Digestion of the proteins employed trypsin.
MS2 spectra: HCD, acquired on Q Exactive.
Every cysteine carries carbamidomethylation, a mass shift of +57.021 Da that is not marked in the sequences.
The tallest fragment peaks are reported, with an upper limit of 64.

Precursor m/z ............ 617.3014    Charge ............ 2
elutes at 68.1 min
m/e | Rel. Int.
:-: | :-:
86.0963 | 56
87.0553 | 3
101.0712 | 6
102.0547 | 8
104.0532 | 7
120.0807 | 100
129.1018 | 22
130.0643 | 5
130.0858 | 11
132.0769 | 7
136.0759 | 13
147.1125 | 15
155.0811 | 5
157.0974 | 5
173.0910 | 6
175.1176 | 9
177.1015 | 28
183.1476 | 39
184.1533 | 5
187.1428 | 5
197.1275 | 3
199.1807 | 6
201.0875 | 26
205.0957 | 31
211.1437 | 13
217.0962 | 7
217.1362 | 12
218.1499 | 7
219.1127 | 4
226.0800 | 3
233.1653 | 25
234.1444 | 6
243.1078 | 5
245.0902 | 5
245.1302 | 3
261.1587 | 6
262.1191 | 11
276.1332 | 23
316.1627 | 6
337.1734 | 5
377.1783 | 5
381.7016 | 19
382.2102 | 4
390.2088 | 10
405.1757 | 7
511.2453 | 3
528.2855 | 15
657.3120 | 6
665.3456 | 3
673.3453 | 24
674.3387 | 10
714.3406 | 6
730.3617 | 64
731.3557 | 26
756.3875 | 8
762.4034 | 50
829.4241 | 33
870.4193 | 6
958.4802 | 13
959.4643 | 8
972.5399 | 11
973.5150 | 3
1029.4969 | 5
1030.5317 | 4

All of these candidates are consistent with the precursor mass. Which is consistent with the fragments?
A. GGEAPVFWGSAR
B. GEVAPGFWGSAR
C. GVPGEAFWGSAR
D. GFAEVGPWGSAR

Option: D; peptide: GFAEVGPWGSAR.

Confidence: 0.99
Labelled peaks: 175.1176 (y1 +R), 390.2088 (y4 +GSA), 673.3453 (y6 +PW), 337.1734 (y6²⁺), 730.3617 (y7 +G), 829.4241 (y8 +V), 958.4802 (y9 +E), 1029.4969 (y10 +A), 205.0957 (b2 +GF), 276.1332 (b3 +A), 405.1757 (b4 +E), 316.1627 (y3-NH3), 177.1015 (a2), 377.1783 (a4), 102.0547 (immonium E), 120.0807 (immonium F)